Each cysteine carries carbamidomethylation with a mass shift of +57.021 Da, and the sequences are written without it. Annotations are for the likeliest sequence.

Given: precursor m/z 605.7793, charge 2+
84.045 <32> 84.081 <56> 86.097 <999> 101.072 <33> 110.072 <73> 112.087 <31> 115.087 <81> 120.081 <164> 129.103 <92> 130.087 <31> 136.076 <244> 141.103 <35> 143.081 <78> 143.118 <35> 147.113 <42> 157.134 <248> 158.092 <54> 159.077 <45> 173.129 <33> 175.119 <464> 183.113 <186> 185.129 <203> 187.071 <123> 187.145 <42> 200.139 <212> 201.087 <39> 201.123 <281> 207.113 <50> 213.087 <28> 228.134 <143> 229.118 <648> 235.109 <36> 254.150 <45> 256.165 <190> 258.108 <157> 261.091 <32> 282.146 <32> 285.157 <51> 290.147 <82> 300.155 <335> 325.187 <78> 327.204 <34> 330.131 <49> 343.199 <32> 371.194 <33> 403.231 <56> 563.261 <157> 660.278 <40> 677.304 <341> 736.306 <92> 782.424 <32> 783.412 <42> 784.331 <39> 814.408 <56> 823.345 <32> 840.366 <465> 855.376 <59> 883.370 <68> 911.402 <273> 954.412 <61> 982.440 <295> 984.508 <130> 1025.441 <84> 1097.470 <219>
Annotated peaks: 175.12 -> y_1 +R | 290.15 -> y_2 +D | 403.23 -> y_3 +I | 563.26 -> y_4 +C | 677.30 -> y_5 +N | 840.37 -> y_6 +Y | 911.40 -> y_7 +A | 982.44 -> y_8 +A | 1097.47 -> y_9 +N[Deamidated] | 229.12 -> b_2 +LN[Deamidated] | 300.16 -> b_3 +A | 371.19 -> b_4 +A | 158.09 -> y_1-NH3 | 660.28 -> y_5-NH3 | 823.35 -> y_6-NH3 | 282.15 -> b_3-H2O | 201.12 -> a_2 | 343.20 -> a_4 | 115.09 -> int(AA-CO) | 143.08 -> int(AA) | 159.08 -> int(N[Deamidated]A-CO) | 187.07 -> int(N[Deamidated]A) | 207.11 -> int(AY-CO) | 235.11 -> int(AY) | 258.11 -> int(N[Deamidated]AA) | 86.10 -> Imm-L/I | 112.09 -> Imm-R-NH3 | 136.08 -> Imm-Y
Call: LN[Deamidated]AAYNCIDR
Match confidence: very strong
Formula: C50H79N15O18S | Error: -0.6 ppm | Matched intensity: 66% | Backbone bonds with an ion: 9 of 9 | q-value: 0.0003 | From protein: Acetyl-coenzyme A synthetase (acsA, Q1D030) | Measured neutral mass: 1209.544 Da

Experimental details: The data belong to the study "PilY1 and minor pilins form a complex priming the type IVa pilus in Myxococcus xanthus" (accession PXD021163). Organism: Myxococcus xanthus DK 1622. Experimental condition: strain: DK1622 derivative. Digestion protease: trypsin. The instrument used was Q Exactive.